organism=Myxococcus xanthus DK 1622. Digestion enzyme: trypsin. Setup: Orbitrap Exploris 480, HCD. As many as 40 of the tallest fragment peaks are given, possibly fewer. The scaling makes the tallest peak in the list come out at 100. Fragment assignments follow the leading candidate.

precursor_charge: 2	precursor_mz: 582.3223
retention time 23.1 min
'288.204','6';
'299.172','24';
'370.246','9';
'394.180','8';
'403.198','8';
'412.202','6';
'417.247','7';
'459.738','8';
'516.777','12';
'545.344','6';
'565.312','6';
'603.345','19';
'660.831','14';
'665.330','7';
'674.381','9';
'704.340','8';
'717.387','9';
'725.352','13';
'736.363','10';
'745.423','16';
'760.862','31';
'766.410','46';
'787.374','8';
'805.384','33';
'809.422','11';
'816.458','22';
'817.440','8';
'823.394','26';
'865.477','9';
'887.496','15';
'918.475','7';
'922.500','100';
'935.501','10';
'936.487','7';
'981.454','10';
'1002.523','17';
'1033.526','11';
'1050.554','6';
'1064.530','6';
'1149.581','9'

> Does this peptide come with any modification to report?
None to report.

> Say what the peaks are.
288.204: y2, 299.172: b3, 417.247: y3, 516.777: b9^2+, 603.345: y5, 766.410: y6, 865.477: y7, 922.500: y8, 1033.526: y9-NH3, 1050.554: y9

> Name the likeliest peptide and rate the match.
LQGVYSVERI (confident)
Likely also present: LLAEGNFDAAAEEIRK (3+, m/z 582.97): 545.344: y4, 674.381: y5, 745.423: y6, 816.458: y7, 887.496: y8, 1002.523: y9